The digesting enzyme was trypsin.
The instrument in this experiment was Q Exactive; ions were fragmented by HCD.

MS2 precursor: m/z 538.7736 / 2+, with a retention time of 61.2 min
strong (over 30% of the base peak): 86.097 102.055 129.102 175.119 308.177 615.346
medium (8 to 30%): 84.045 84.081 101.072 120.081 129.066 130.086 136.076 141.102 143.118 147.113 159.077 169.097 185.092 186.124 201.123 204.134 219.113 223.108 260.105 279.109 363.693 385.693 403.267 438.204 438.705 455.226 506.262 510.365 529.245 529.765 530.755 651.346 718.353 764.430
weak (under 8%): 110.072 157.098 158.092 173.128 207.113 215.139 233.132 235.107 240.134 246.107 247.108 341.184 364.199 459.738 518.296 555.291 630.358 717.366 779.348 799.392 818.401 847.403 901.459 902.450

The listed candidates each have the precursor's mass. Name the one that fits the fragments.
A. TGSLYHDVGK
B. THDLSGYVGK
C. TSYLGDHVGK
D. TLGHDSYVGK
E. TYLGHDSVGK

A, sequence TGSLYHDVGK.

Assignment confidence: 99%
Fragment annotation: 84.081 = imm(K-NH3); 86.097 = imm(L/I); 110.072 = imm(H); 129.102 = y1-H2O; 130.086 = y1-NH3; 136.076 = imm(Y); 147.113 = y1; 159.077 = b2; 186.124 = y2-H2O; 204.134 = y2; 246.107 = b3; 341.184 = b4-H2O; 459.738 = y8 2+; 529.765 = precursor-H2O 2+; 555.291 = y5; 718.353 = y6